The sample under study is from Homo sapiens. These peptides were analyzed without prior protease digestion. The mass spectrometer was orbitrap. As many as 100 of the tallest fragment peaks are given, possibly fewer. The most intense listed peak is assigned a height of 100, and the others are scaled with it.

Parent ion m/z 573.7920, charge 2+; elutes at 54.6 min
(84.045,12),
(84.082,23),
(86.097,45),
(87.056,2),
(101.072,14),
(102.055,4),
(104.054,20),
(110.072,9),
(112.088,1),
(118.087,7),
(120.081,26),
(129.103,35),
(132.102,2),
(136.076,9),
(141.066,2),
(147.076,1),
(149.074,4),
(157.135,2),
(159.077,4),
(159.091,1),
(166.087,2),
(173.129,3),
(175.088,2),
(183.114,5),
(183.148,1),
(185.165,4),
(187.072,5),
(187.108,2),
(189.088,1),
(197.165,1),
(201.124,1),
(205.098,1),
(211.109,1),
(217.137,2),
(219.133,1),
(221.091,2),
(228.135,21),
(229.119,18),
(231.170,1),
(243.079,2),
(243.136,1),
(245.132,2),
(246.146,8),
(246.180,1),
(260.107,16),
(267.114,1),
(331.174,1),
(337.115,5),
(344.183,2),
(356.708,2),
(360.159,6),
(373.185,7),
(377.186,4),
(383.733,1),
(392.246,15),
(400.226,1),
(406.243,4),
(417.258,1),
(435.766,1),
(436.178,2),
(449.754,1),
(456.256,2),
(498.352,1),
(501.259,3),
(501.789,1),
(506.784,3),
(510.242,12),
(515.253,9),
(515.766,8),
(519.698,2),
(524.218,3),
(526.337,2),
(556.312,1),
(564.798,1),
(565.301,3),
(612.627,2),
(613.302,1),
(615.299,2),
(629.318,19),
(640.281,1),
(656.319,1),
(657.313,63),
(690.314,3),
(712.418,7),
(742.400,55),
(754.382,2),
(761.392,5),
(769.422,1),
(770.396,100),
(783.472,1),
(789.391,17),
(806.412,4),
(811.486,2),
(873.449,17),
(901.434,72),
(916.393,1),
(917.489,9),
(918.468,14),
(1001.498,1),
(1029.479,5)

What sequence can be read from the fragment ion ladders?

A precursor at m/z 573.7920 with charge 2+ means a neutral mass of 1145.569 Da.

Starting from water plus a proton (19.018), the y series reads from the C-terminus:
y1 118.087: +99.069 = V
y2 246.146: +128.059 = Q
y3 377.186: +131.040 = M
Subtract the last y ion from the whole peptide (MH+): 769.39 = an unread stretch

b series, reading in from the N-terminus, initial value a proton (1.007):
b(n) 373.185: +372.178 = perhaps W + W
b(n) 510.242: +137.057 = H
b(n) 657.313: +147.071 = F
b(n) 770.396: +113.083 = L/I
b(n) 901.434: +131.038 = M
b(n) 1029.479: +128.045 = Q
From the final b ion to the full peptide (MH+, water subtracted): 99.09 = V

From these steps alone: (372.178 Da)HFLMQV. I and L are not distinguished.

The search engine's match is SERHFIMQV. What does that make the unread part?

SER weighs 372.176, for the gap of 372.178.
The peptide's calculated mass is 1145.565 Da.

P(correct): 99%
Peak annotations: {"E-H2O immonium": 84.045, "L/I immonium": 86.097, "Q immonium": 101.072, "E immonium": 102.055, "M immonium": 104.054, "H immonium": 110.072, "R-NH3 immonium": 112.088, "y1": 118.087, "F immonium": 120.081, "a2": 189.088, "internal-IM-CO": 217.137, "y2-H2O": 228.135, "y2-NH3": 229.119, "internal-IM": 245.132, "y2": 246.146, "internal-MQ": 260.107, "y3-NH3": 360.159, "b3": 373.185, "y3": 377.186, "b4": 510.242, "b8 2+": 515.253, "a5": 629.318, "b5-NH3": 640.281, "b5": 657.313, "a6": 742.400, "b6": 770.396, "a7": 873.449, "b7": 901.434, "a8": 1001.498, "b8": 1029.479}